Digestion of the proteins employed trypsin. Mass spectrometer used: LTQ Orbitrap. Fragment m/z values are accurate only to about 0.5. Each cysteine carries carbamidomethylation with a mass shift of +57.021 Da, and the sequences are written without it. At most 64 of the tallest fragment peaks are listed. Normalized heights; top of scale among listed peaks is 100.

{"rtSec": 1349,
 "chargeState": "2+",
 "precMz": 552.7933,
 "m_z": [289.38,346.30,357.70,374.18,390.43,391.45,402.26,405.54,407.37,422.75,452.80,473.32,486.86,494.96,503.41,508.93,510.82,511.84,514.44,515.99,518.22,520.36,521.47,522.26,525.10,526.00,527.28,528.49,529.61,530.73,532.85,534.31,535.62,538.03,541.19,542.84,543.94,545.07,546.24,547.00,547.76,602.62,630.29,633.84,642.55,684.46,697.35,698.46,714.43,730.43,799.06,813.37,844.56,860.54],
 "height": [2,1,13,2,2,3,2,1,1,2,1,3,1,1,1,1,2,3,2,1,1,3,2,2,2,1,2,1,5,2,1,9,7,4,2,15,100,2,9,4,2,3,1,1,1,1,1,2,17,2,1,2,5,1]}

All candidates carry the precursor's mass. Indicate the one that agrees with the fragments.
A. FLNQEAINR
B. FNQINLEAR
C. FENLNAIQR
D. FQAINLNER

A: FLNQEAINR. b and y ions matched: 8 for A, 4 for B, 4 for C and 0 for D.

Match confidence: 0.85
Peak assignments: 473.32 (y4), 543.94 (precursor-H2O 2+), 602.62 (y5), 844.56 (y7)